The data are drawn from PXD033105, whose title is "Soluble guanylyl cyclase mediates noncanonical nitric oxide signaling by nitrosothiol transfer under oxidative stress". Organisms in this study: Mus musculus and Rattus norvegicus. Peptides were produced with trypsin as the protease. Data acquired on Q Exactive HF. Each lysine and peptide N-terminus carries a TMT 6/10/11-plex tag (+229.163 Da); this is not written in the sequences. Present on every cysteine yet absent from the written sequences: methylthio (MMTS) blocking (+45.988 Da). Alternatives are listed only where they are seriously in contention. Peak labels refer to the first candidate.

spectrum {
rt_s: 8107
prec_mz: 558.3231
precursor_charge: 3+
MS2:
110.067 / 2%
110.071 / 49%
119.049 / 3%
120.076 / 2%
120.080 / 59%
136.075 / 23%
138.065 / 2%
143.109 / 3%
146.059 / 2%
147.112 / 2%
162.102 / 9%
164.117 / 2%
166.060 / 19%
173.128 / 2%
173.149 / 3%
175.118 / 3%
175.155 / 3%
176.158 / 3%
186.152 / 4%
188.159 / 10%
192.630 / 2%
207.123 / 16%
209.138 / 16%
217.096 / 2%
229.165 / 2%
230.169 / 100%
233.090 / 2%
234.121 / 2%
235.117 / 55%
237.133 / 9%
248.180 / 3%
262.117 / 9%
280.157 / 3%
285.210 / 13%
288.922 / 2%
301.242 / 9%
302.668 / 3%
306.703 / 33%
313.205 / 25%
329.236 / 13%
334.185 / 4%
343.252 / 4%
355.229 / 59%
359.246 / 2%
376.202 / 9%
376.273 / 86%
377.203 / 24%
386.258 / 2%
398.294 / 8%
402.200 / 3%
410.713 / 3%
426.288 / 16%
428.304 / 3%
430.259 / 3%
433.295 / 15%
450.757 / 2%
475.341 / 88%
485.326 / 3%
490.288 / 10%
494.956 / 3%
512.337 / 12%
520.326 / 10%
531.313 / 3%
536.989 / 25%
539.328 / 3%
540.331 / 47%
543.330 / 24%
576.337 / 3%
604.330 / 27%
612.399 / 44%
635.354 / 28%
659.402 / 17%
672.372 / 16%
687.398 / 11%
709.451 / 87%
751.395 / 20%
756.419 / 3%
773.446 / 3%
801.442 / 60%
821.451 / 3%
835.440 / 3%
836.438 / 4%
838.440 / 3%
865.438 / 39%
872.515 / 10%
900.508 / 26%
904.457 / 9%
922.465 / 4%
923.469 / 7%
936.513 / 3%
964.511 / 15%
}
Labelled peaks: 376.273 [y1], 475.341 [y2], 612.399 [y3], 306.703 [y3^2+], 709.451 [y4], 355.229 [y4^2+], 377.203 [b1], 490.288 [b2], 604.330 [b3], 751.395 [b4], 865.438 [b5], 964.511 [b6], 359.246 [y1-17], 426.288 [b2-64], 540.331 [b3-64], 687.398 [b4-64], 801.442 [b5-64], 900.508 [b6-64], 576.337 [a3], 936.513 [a6], 536.989 [precursor-64^3+], 207.123 [int(PH-28)], 209.138 [int(HV-28)], 234.121 [int(NF-28)], 235.117 [int(PH)], 237.133 [int(HV)], 262.117 [int(NF)], 334.185 [int(VPH)], 110.071 [immonium H], 120.080 [immonium F], 230.169 [cleaved tag]
Peptide matches:
1) M(+15.99)LNFNVPHVK [99%]
Formula: C71[13C]8H127N17[15N]2O18S
Backbone bonds with an ion: 9 of 9
Measured neutral mass: 1671.947 Da
Stretches of unproven order: none